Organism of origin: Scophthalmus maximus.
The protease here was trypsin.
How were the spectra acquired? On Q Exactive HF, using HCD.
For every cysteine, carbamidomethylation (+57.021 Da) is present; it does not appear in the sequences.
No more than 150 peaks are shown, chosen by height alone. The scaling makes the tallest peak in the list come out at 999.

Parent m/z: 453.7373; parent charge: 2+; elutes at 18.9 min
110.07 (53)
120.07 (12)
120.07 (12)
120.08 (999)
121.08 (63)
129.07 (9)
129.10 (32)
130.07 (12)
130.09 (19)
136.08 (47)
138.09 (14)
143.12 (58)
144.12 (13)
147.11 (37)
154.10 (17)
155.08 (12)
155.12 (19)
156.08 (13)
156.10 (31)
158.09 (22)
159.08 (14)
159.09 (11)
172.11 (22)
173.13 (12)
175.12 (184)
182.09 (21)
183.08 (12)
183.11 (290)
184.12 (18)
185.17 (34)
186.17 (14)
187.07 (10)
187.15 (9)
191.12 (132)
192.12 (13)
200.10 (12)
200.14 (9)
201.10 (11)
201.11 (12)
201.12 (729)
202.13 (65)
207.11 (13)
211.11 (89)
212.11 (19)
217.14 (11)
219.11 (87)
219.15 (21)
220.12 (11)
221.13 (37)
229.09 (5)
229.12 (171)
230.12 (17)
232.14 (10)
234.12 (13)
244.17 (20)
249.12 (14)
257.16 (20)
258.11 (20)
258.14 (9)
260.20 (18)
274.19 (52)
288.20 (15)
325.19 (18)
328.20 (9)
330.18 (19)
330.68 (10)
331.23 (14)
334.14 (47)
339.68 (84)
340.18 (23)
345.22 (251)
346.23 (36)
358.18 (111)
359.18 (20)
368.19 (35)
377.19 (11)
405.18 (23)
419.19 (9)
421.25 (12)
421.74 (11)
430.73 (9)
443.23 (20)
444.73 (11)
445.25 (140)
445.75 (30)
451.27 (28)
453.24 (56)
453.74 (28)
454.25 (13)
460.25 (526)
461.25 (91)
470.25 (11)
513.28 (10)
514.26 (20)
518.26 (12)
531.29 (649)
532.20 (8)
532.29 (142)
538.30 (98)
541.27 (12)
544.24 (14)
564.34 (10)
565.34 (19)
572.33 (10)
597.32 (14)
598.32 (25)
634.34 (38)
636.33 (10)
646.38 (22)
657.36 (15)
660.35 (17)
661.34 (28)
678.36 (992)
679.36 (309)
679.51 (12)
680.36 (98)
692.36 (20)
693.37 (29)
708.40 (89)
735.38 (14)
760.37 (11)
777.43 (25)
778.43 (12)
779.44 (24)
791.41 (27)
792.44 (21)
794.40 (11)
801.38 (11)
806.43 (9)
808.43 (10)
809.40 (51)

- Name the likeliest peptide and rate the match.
  EVFADAVR - very strong, 99%

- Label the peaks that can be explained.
  175.12: y1; 274.19: y2; 345.22: y3; 460.25: y4; 531.29: y5; 678.36: y6; 339.68: y6++; 777.43: y7; 229.12: b2; 158.09: y1-NH3; 257.16: y2-NH3; 443.23: y4-NH3; 513.28: y5-H2O; 514.26: y5-NH3; 330.68: y6-H2O++; 211.11: b2-H2O; 358.18: b3-H2O; 544.24: b5-H2O; 201.12: a2; 444.73: precursor-H2O++; 453.74: precursor++; 159.08: internal AD-CO; 187.07: internal AD; 191.12: internal FA-CO; 219.11: internal FA; 258.11: internal ADA; 334.14: internal FAD; 405.18: internal FADA; 120.08: imm. F; 121.08: imm. F iso1; 192.12: internal FA-CO iso1; 202.13: a2 iso1; 220.12: internal FA iso1; 230.12: b2 iso1; 340.18: y6++ iso1; 346.23: y3 iso1; 359.18: b3-H2O iso1; 461.25: y4 iso1; 532.29: y5 iso1; 679.36: y6 iso1; 680.36: y6 iso2; 778.43: y7 iso1
Looks chimeric with: QAGLSYIR, charge 2, m/z 454.25; its peaks: 200.10: b2; 288.20: y2; 451.27: y3; 538.30: y4; 708.40: y6; 779.44: y7